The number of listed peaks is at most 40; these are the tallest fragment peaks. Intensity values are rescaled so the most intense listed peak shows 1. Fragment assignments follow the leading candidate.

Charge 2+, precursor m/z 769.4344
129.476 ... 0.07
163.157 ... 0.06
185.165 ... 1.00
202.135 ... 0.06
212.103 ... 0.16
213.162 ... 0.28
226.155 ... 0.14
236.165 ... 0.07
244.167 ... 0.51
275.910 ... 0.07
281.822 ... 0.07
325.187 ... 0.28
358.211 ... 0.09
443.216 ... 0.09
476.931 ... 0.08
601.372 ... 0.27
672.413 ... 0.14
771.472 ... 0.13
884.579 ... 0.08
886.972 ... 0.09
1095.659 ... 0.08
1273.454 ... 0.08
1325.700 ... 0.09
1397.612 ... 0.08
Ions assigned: a2 185.165 | internal PN 212.103 | b2 213.162 | y2-H2O 226.155 | y2 244.167 | internal PNI 325.187 | b4 443.216 | y5 601.372 | y6 672.413 | y7 771.472 | y10 1095.659 | y12 1325.700
Peptide call: LVDDPNIVAPFLPK - 0.90
PTMs: none
Formula: C73H116N16O20
Intensity explained: 78%
Order not fixed by the main ion series: L1-V2, P5-I7, P10-L12, P13-K14

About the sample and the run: Origin (species): Verticillium dahliae JR2. The study examines how the transcription factor Vta3 of the tomato wilt fungus Verticillium dahliae controls virulence genes and the regulator Mtf1. For proteomics, GFP-Trap pull-downs from the wild type, a free-GFP strain and a Vta3-GFP strain tested whether Mtf1 co-purifies with Vta3. Sample conditions: strain: JR2; material: mycelium; medium: potato dextrose medium; time: 5 days growth; extract: GFP-Trap pull-down eluate. The digesting enzyme was trypsin. Data acquired on Q Exactive HF. The peak lists were processed by MaxQuant, which moves fragments of known charge to their 1+ m/z.